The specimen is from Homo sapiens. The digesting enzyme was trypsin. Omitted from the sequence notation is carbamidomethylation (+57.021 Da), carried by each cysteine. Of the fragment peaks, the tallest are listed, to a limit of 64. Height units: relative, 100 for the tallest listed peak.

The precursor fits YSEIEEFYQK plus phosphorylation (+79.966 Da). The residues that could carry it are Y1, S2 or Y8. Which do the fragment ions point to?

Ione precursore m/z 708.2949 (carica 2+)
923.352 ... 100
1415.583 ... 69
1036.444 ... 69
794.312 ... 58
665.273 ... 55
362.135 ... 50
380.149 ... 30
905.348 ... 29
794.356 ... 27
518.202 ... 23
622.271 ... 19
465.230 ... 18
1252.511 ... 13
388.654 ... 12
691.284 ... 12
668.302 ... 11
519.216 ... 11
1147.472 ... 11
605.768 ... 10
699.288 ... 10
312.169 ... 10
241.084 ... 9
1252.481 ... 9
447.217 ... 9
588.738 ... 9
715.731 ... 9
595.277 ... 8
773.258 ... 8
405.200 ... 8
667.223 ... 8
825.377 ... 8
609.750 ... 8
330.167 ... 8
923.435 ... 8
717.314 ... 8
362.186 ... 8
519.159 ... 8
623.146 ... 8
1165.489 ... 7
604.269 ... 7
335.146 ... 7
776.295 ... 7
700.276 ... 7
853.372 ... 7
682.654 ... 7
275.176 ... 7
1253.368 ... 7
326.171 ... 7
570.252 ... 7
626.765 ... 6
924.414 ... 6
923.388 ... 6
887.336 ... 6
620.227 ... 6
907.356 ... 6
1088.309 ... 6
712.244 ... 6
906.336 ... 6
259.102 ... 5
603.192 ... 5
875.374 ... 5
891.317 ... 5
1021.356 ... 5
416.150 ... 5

Result: site Y8, YSEIEEFY[+79.9663]QK. The ion evidence from y5 at 794.312, y6 at 923.352 and y7 at 1036.444 matches a modified Y8 and not a modification on S2. What is seen for y5 at 794.312, y6 at 923.352 and y7 at 1036.444 fits Y8 and does not fit Y1.

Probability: 99%
Peaks accounted for:
m/z 275.176: y2
m/z 330.167: internal SEI
m/z 362.135: b3-H2O
m/z 380.149: b3
m/z 388.654: y5-H2O^2
m/z 518.202: y3
m/z 604.269: b5-H2O
m/z 622.271: b5
m/z 626.765: y9^2
m/z 665.273: y4
m/z 699.288: p-H2O^2
m/z 776.295: y5-H2O
m/z 794.312: y5
m/z 905.348: y6-H2O
m/z 906.336: y6-NH3
m/z 923.352: y6
m/z 1036.444: y7
m/z 1147.472: y8-H2O
m/z 1165.489: y8
m/z 1252.511: y9
m/z 1415.583: p